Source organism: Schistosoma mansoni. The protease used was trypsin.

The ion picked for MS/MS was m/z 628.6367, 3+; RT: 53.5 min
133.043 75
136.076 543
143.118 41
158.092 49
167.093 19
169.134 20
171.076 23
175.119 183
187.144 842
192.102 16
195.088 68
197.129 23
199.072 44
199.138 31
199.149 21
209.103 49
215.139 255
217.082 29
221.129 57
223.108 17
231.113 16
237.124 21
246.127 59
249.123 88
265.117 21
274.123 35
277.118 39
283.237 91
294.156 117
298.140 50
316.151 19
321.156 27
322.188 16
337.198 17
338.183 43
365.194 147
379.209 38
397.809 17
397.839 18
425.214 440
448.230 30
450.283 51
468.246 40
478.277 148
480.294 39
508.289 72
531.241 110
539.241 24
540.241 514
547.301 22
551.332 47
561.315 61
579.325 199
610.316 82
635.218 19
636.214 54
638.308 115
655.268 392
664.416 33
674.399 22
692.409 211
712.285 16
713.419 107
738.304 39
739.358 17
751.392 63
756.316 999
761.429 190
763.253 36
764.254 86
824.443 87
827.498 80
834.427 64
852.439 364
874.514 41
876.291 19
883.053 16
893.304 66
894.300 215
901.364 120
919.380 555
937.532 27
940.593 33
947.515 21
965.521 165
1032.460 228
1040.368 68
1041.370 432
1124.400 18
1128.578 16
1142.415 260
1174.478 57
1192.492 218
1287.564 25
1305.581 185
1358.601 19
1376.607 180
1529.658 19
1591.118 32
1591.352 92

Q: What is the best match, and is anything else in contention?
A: TLVGHAIC(cam)LYTDDSYR
Chance of being right: 99%

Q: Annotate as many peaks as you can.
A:
133.04: imm(C(cam))
136.08: imm(Y)
158.09: y1-NH3
167.09: GH-CO internal
175.12: y1
187.14: a2
195.09: GH internal
197.13: b2-H2O
199.07: TD-H2O internal
209.10: HA internal
215.14: b2
217.08: TD internal
237.12: YT-CO internal
246.13: IC(cam)-CO internal
265.12: YT internal
274.12: IC(cam) internal
294.16: VGH internal
321.16: y2-NH3
322.19: HAI internal
338.18: y2
365.19: VGHA internal
379.21: GHAI internal
425.21: y3
480.29: a5
508.29: b5
540.24: y4
551.33: a6
561.32: b6-H2O
579.33: b6
655.27: y5
664.42: a7
674.40: b7-H2O
692.41: b7
738.30: y6-H2O
756.32: y6
824.44: a8
834.43: b8-H2O
852.44: b8
901.36: y7-H2O
919.38: y7
937.53: a9
947.52: b9-H2O
965.52: b9
1032.46: y8
1128.58: b10
1174.48: y9-H2O
1192.49: y9
1287.56: y10-H2O
1305.58: y10
1358.60: y11-H2O
1376.61: y11

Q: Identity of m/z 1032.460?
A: At m/z 1032.460: y8, corresponding to the last 8 residues (LYTDDSYR), charge 1+.